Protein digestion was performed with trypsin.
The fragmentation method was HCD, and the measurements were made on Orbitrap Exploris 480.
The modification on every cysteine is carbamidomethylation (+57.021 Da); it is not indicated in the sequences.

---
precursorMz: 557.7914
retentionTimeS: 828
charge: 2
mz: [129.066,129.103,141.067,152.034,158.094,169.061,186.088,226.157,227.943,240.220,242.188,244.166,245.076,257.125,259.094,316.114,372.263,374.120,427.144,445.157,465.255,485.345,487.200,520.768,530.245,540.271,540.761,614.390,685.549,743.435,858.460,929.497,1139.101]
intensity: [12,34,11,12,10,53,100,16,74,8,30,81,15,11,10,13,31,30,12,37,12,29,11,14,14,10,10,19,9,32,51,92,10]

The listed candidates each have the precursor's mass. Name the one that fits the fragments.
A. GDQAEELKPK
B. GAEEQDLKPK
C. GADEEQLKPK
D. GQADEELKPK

Option D. How many b and y ions match? 5 for A, 4 for B, 4 for C and 10 for D.

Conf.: very high, 99%
Ions assigned: {"129.10": "y1-H2O", "158.09": "a2", "169.06": "b2-NH3", "186.09": "b2", "226.16": "y2-H2O", "242.19": "internal LK", "244.17": "y2", "245.08": "internal DE", "257.13": "b3", "259.09": "internal EE", "316.11": "internal ADE", "372.26": "y3", "374.12": "internal DEE", "445.16": "internal ADEE", "465.26": "y8(2+)", "485.35": "y4", "520.77": "y9-NH3(2+)", "614.39": "y5", "743.44": "y6", "858.46": "y7", "929.50": "y8"}